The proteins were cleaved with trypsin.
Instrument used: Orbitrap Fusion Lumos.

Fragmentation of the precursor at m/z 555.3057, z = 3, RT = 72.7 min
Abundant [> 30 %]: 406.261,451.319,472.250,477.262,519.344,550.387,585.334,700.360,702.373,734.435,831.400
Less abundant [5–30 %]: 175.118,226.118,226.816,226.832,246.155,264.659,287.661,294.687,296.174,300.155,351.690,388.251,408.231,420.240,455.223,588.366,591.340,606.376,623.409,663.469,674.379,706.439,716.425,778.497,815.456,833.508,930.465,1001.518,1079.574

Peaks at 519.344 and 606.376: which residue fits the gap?
The residue matching the gap of 87.032 is serine (S), residue mass 87.032.

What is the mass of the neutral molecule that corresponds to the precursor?
Multiplying (m/z − 1.00728) by 3 gives a neutral mass of 1662.895 Da.

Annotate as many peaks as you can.
175.12: y1
246.16: y2
406.26: b1
455.22: y4-17
472.25: y4
519.34: b2
585.33: y5
588.37: b3-18
606.38: b3
700.36: y6
706.44: a4
716.43: b4-18
734.44: b4
831.40: y7
833.51: b5
930.47: y8
1079.57: b7

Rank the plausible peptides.
(+304.21)-TLSQVMDIPEAR - confident

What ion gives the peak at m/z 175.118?
The signal at m/z 175.118 is annotated y1: the last residue (R), charge 1+.